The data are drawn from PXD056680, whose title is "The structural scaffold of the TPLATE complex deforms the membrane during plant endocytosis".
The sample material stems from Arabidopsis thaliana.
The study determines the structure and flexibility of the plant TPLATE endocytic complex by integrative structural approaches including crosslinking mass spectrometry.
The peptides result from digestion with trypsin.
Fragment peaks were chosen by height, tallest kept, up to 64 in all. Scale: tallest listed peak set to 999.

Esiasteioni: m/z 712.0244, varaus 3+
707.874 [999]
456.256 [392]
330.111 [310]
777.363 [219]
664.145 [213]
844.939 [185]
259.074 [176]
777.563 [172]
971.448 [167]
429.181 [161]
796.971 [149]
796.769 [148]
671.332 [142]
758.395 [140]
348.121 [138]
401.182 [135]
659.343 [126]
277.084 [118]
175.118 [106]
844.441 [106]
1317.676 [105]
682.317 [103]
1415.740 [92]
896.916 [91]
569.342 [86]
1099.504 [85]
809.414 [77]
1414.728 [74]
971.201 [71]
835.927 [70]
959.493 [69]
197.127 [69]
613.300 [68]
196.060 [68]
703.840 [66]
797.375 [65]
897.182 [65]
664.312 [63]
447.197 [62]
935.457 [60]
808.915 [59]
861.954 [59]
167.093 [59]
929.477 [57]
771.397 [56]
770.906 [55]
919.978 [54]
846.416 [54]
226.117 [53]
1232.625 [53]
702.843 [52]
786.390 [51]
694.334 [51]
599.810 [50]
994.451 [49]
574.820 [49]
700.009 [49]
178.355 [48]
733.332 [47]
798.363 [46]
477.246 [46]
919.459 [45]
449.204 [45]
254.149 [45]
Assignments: y13 2+ 707.874, y4 456.256, b3-H2O 330.111, y16 2+ isotope 844.939, b2-H2O 259.074, b4-H2O 429.181, y14 2+ 758.395, b3 348.121, y12 2+ 659.343, b2 277.084, y1 175.118, y16 2+ 844.441, y12 1317.676, y13 isotope 1415.740, y5 569.342, y15 2+ isotope 809.414, y13 1414.728, y16-NH3 2+ 835.927, b4 447.197, y15 2+ 808.915, y18 2+ 929.477
Leading candidate: EM[Oxidation]AVATTPPSQDAHLLPPSR - 99%
Molecular formula: C91H148N26O31S
Monoisotopic mass: 2133.0525 Da
Intensity explained: 52%
Backbone bonds with an ion: 10 of 19
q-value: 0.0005
Neutral mass: 2133.051 Da